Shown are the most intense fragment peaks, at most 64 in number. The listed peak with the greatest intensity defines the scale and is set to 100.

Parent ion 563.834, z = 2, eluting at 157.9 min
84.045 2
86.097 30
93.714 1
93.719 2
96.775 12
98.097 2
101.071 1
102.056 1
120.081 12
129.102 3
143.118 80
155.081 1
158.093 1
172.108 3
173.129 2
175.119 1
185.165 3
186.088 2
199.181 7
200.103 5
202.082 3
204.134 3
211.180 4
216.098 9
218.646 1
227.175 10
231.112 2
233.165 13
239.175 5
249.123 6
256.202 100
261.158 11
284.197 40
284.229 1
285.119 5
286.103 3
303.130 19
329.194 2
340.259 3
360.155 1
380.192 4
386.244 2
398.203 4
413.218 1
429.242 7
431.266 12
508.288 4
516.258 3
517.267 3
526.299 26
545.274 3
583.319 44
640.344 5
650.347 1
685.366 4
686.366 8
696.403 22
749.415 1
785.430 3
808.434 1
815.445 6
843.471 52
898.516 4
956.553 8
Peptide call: [+57.0215]-LLFLGPPGAGK
Probability correct: 80%
Close rivals: [+57.0215]-LLFIGPPGAGK [5%]; [+57.0215]-LIFLGPPGAGK [5%]
Leucine and isoleucine cannot be told apart here.
Precursor neutral mass: 1125.653 Da
What each peak is, taking the likeliest candidate: {"a2": 256.202, "a1": 143.118, "y9": 843.471, "y7": 583.319, "b2": 284.197, "Imm-L/I": 86.097, "y6": 526.299, "y8": 696.403, "internal LF-CO": 233.165, "b3": 431.266, "Imm-F": 120.081, "internal LF": 261.158, "y10": 956.553, "y5": 429.242, "internal PPGAG": 380.192, "y2": 204.134, "y1-H2O": 129.102, "internal GAG": 186.088, "internal GP": 155.081}

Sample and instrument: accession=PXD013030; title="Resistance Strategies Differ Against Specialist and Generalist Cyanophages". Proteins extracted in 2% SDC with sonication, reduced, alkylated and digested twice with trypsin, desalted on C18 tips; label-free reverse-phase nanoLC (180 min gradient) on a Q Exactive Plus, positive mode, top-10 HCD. Recorded for this sample: organism: Synechococcus; treatment: cyanophage infection. The protein sample was treated with trypsin for digestion. The spectra were recorded with HCD fragmentation.